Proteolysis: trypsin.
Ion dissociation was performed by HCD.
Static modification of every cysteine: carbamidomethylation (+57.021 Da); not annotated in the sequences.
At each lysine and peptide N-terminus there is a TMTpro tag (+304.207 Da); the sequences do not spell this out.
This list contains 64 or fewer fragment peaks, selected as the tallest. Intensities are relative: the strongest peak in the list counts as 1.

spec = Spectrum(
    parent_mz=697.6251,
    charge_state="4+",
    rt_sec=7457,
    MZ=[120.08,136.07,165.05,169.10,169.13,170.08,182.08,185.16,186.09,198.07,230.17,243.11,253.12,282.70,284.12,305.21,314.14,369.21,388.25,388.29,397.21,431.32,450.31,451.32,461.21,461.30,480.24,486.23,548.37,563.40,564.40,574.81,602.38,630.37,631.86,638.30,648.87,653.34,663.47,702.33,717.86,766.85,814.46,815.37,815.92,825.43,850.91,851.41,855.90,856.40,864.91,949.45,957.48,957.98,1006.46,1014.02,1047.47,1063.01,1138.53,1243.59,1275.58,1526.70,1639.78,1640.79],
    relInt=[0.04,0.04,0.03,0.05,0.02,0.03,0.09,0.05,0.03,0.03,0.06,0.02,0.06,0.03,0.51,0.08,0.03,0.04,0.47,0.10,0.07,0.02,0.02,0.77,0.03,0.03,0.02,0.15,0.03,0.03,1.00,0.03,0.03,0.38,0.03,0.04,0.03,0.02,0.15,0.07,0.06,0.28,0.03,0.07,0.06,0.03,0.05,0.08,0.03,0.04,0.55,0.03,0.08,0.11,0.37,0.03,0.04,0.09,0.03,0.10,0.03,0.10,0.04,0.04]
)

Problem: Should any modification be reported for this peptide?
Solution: Yes. Mods: phosphorylation on T1.

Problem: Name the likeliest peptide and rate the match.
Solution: {"T(ph)PPDTELHQEPVPADLVLK": "secure"}

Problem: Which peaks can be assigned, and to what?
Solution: y1+ = 451.32 | y2+ = 564.40 | y2++ = 282.70 | y3+ = 663.47 | b1+ = 486.23 | b7+ = 1138.53 | b8+ = 1275.58 | b8++ = 638.30 | b9++ = 702.33 | b10++ = 766.85 | b11++ = 815.37 | b12++ = 864.91 | b15++ = 1006.46 | b16++ = 1063.01 | b9-H3PO4++ = 653.34 | b10-H3PO4++ = 717.86 | b12-H3PO4++ = 815.92 | b12-H2O++ = 855.90 | b12-NH3++ = 856.40 | b15-H3PO4++ = 957.48 | b16-H3PO4++ = 1014.02 | int(PA) = 169.10 | int(PAD) = 284.12 | int(PADL) = 397.21 | int(PVPAD) = 480.24 | cleaved tag = 305.21 | b15-H3PO4++ isotope = 957.98

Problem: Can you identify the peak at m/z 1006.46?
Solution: m/z: 1006.46 | Ion: b15++ | Description: the first 15 residues (TPPDTELHQEPVPAD), charge 2+

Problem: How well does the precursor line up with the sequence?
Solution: From the calculated m/z, 697.6261, an error of -1.4 ppm follows.

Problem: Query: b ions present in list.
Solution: b1, b7, b8, b9, b10, b11, b12, b15 and b16.